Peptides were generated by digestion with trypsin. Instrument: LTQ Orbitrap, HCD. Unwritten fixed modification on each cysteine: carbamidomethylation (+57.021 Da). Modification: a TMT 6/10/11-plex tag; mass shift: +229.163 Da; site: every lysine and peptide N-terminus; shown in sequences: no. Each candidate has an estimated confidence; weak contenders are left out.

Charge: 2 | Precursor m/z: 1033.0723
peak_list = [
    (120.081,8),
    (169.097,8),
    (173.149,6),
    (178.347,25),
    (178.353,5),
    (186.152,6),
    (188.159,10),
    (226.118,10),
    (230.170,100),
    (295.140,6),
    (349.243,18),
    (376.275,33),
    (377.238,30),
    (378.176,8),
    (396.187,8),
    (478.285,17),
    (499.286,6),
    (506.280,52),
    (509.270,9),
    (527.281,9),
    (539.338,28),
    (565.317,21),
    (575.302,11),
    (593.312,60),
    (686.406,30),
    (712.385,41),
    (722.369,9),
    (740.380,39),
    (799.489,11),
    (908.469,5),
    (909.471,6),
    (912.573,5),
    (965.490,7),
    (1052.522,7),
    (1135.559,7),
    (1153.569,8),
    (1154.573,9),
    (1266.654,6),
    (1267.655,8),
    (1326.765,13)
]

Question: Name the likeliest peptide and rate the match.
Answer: FESFPAGSTLIFYK, confident

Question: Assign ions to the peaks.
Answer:
m/z 230.170: tag ion
m/z 593.312: b3
m/z 506.280: b2
m/z 712.385: a4
m/z 740.380: b4
m/z 376.275: y1
m/z 686.406: y3
m/z 377.238: b1
m/z 539.338: y2
m/z 565.317: a3
m/z 349.243: a1
m/z 478.285: a2
m/z 575.302: b3-H2O
m/z 799.489: y4
m/z 226.118: PAG internal
m/z 527.281: PAGSTL internal
m/z 722.369: b4-H2O
m/z 1154.573: b9 M+1
m/z 169.097: PA internal
m/z 1267.655: b10 M+1
m/z 1153.569: b9
m/z 120.081: imm(F)
m/z 1052.522: b8
m/z 1135.559: b9-H2O
m/z 965.490: b7
m/z 909.471: b6 M+1
m/z 1266.654: b10
m/z 908.469: b6
m/z 912.573: y5

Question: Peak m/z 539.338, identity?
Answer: Identity of m/z 539.338: y2 - the last 2 residues (YK), charge 1+.

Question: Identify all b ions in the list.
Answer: b1, b2, b3, b4, b6, b7, b8, b9 and b10.

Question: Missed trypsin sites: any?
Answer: Missed sites: 0.

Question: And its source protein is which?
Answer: Torsin-1A-interacting protein 1 (TOR1AIP1, Q5JTV8, Homo sapiens), residues 481 to 494; it is shared, with other genes numbering 1.